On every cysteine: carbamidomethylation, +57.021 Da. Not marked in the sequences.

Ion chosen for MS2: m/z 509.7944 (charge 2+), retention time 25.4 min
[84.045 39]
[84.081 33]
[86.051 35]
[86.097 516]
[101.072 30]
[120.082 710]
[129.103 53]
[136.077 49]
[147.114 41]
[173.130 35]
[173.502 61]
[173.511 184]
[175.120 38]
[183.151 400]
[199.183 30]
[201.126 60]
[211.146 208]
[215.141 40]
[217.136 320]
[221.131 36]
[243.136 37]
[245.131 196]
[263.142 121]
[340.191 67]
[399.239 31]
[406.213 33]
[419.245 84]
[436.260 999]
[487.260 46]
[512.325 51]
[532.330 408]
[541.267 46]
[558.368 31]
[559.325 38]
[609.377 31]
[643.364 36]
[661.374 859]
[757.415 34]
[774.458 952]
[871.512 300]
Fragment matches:
436.26: y7(2+)
774.46: y6
661.37: y5
120.08: immonium F
86.10: immonium L/I
532.33: y4
183.15: PL-28 internal
217.14: a2
871.51: y7
211.15: PL internal
245.13: b2
263.14: y2
419.25: y3
340.19: PLE internal
512.33: LEIR internal
487.26: b4
215.14: LE-28 internal
84.05: immonium E-18
243.14: LE internal
643.36: y5-18
609.38: PLEIR internal
399.24: EIR internal
Interpretation: FPLEIRPF
Certainty: 99%
Not ruled out: none found
Chemical formula: C51H75N11O11
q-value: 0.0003
Protein: Aspartate--tRNA ligase, cytoplasmic (DPS1, P04802)
Neutral mass: 1017.574 Da
Termini: one end was not made by the enzyme

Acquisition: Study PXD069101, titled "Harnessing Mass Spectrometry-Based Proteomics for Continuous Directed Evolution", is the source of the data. This one is from Saccharomyces cerevisiae. The sample: method: nano C18 LC, Orbitrap Fusion DDA, label-free. Protease used: trypsin. Fragmentation technique: HCD.